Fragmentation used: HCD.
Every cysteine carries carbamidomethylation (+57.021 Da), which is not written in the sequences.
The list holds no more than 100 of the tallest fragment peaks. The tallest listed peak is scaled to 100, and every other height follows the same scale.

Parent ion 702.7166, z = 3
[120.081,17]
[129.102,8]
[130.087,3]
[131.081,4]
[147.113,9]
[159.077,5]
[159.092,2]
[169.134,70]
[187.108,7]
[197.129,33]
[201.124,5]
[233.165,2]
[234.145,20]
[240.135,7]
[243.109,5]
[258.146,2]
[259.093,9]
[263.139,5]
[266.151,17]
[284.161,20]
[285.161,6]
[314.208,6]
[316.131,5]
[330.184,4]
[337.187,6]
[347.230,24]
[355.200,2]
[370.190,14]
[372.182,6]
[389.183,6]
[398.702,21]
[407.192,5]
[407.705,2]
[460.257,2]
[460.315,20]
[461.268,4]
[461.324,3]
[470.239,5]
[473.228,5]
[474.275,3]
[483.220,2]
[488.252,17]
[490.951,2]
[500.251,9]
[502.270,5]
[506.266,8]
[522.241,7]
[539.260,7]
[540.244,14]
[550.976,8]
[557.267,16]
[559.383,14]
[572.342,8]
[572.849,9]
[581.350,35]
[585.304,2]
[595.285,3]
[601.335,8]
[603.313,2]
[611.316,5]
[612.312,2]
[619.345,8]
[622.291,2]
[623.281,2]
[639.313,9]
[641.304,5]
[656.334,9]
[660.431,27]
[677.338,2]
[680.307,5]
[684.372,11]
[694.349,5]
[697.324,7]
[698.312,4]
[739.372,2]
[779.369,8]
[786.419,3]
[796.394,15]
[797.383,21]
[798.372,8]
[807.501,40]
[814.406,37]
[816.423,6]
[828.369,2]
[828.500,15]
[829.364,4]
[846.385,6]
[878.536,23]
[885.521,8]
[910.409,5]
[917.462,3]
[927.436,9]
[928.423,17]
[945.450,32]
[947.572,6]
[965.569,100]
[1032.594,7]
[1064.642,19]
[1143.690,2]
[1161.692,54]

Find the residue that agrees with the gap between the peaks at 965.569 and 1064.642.
The residue mass of valine (V) is 99.068, which matches the gap of 99.073.

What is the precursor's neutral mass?
Subtract 1.00728 from the m/z and multiply the result by 3: 2105.128 Da.

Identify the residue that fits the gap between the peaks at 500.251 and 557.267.
Observed 57.016, residue mass 57.021, matched to glycine (G).

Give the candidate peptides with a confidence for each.
VSANQGVTGMPVSAFTVILSK
Certainty: 99%

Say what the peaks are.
{"y9": 965.569, "int PV-CO": 169.134, "y11": 1161.692, "y7": 807.501, "b9": 814.406, "y11^2": 581.350, "int PV": 197.129, "b10": 945.450, "y6": 660.431, "y3": 347.230, "y8": 878.536, "b9-NH3": 797.383, "int PVS": 284.161, "y2": 234.145, "y4": 460.315, "y10": 1064.642, "int PVS-H2O": 266.151, "b10-NH3": 928.423, "F immonium": 120.081, "b6": 557.267, "b9-H2O": 796.394, "b6-NH3": 540.244, "y5": 559.383, "b10-H2O": 927.436, "b5": 500.251, "y11-H2O^2+i": 572.849, "y1": 147.113, "b7": 656.334, "b7-NH3": 639.313, "y11-H2O^2": 572.342, "y1-H2O": 129.102, "b2": 187.108, "b6-H2O": 539.260, "b3-H2O": 240.135, "int TVI": 314.208, "int VT": 201.124, "int SA": 159.077, "int NQ": 243.109, "int PVSAF": 502.270, "int SAFT": 407.192, "int SA-CO": 131.081, "y1-NH3": 130.087, "int PVSAFT": 603.313, "y11-H2O": 1143.690, "int PVSA": 355.200, "b3": 258.146, "b8-H2O": 739.372, "b5-NH3": 483.220}

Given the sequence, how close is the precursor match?
The m/z calculates to 702.7136, so the error is +4.2 ppm.

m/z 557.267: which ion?
The m/z 557.267 peak is b6, meaning the first 6 residues (VSANQG), charge 1+.